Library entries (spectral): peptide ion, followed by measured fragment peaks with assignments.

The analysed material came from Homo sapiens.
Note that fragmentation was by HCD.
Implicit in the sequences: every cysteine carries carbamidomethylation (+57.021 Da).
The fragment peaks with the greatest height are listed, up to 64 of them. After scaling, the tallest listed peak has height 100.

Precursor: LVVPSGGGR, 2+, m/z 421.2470
(157.097,1) PS-CO internal
(169.133,1) VP-CO internal
(175.119,2) y1
(185.091,2) PS internal
(185.164,38) a2
(197.128,1) VP internal
(213.159,52) b2
(265.637,33) y6++
(267.206,2)
(312.227,3) b3
(315.171,5) y7++
(346.182,6) y4
(373.183,1)
(433.214,17) y5
(443.200,1)
(470.234,2)
(482.246,1)
(512.256,3) y6-H2O
(513.242,4) y6-NH3
(530.267,100) y6
(612.310,1) y7-NH3
(629.334,29) y7
(728.404,2) y8
P(correct): 0.99